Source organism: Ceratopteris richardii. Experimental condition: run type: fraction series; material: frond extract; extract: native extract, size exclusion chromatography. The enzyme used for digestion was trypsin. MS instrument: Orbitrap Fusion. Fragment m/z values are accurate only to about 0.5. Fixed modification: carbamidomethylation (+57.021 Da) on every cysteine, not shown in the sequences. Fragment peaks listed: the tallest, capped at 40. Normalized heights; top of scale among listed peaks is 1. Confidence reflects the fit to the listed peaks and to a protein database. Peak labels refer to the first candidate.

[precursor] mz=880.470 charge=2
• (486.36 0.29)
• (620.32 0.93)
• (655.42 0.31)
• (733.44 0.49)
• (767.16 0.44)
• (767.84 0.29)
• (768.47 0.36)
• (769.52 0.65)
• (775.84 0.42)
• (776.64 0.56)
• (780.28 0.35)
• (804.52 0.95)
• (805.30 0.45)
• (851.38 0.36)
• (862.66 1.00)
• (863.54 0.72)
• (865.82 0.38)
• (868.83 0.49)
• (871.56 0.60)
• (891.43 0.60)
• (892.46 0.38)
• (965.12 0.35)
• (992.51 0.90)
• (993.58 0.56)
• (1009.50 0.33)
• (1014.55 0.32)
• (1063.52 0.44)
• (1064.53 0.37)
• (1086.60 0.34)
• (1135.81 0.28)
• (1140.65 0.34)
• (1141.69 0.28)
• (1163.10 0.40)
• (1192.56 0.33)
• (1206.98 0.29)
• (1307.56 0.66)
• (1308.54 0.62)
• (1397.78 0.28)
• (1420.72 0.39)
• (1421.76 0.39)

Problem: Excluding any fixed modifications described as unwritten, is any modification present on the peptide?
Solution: No, nothing to report.

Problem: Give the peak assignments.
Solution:
620.32,y6
733.44,y7
767.84,y15++
768.47,b7
804.52,y8
871.56,parent-H2O++
891.43,y9
892.46,y9 isotope
992.51,y10
993.58,y10 isotope
1063.52,y11
1064.53,y11 isotope
1140.65,b11
1141.69,b11 isotope
1192.56,y12
1307.56,y13
1308.54,y13 isotope
1397.78,b14
1420.72,y14
1421.76,y14 isotope

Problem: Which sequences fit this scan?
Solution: ILLLDEATSALDAASEK
Posterior probability: 0.99

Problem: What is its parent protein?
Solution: Uncharacterized protein (KP509_14G054100, A0A8T2T7Z6), residues 548 to 564.

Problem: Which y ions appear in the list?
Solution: y6, y7, y8, y9, y10, y11, y12, y13, y14 and y15.

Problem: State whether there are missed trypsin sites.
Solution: No, none.